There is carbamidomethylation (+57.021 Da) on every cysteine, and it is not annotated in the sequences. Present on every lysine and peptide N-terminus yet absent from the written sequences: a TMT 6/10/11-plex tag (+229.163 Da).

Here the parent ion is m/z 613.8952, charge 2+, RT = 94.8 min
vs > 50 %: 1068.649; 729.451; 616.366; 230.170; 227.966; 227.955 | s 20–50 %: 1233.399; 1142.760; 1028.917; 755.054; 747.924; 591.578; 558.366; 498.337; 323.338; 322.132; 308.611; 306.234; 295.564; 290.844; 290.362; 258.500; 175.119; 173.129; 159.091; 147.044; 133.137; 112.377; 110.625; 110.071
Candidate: SWLLPLLR, 90%
Mods: only the fixed ones
Formula: C57[13C]4H100N13[15N]O12
Theoretical neutral mass: 1225.7750 Da
Precursor error: +0.7 ppm
Matched intensity: 26%
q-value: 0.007
Observed mass: 1225.776 Da
Peak assignments: [(159.091, "immonium W"), (175.119, "y1"), (230.170, "tag ion"), (498.337, "y4"), (616.366, "b3"), (729.451, "b4")]

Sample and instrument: Taxon: Drosophila melanogaster. The sample: material: embryos; time: 18-24 h after egg laying; extract: anti-HA immunoprecipitation; mixed conditions: BRWD3-HA IP and Oregon-R control IP, 3 replicates each. Cleavage enzyme: trypsin. Acquisition details: instrument Orbitrap Fusion, fragmentation HCD.